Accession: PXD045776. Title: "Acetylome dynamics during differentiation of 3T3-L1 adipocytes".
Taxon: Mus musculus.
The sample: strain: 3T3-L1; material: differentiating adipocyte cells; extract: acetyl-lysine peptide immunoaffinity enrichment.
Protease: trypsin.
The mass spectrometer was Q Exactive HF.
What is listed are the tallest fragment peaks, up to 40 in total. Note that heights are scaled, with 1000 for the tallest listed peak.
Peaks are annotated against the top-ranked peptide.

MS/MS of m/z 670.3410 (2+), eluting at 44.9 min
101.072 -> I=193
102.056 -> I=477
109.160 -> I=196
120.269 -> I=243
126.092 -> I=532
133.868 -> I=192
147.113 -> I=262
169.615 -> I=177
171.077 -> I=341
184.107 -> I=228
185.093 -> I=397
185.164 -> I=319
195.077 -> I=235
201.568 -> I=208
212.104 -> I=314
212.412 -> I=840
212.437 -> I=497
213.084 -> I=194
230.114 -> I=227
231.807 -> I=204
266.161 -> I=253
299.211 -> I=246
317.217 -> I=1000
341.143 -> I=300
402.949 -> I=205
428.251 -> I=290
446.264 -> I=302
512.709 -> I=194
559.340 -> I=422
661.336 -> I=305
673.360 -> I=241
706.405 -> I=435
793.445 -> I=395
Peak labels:
- y1 +K, 147.113
- y2 +K[+42.0106], 317.217
- y3 +E, 446.264
- y4 +L, 559.340
- y5 +F, 706.405
- y6 +S, 793.445
- b2 +QT, 230.114
- y3-18, 428.251
- b2-18, 212.104
- b2-17, 213.084
- b3-18, 341.143
- a1, 101.072
- p-18^2, 661.336
- imm E, 102.056
- imm K(ac)-17, 126.092
Putative peptide: QTESTSFLEK[+42.0106]K
Probability: 0.90
Other possibilities: QTESTSFLEKK[+42.0106] (prob. 0.05)
These differ only in where the modification sits.
Molecular formula: C58H94N14O22
Monoisotopic mass: 1338.6667 Da
Error: +0.5 ppm
Share of listed intensity explained: 52%
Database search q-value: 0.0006
Protein match: Proteasome subunit alpha type-6 (Psma6, Q9QUM9)
Residues: 172-182
Protein's organism: Mus musculus